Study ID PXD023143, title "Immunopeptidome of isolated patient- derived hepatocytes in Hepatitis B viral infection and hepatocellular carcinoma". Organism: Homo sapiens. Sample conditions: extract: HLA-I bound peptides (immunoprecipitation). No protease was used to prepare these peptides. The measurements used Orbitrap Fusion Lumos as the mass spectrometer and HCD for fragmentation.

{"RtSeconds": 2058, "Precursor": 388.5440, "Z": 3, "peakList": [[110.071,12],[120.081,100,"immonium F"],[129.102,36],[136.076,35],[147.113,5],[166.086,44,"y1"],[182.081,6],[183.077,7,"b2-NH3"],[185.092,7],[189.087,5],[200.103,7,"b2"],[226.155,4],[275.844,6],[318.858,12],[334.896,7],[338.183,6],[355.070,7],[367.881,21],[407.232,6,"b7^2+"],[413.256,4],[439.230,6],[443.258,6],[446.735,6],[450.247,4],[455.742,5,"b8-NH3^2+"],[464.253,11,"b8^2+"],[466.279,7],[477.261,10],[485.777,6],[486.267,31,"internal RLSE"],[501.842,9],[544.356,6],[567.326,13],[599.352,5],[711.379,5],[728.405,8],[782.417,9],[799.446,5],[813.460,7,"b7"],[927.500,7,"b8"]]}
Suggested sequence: AQKRLSENAF, probability 0.90
PTMs: none
Elemental formula: C50H82N16O16
Calculated monoisotopic mass: 1162.6095 Da
Precursor mass error: +0.6 ppm
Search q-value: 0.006
Source protein: Protein SON (SON, P18583)
Protein positions: 2233-2242
Neutral mass: 1162.610 Da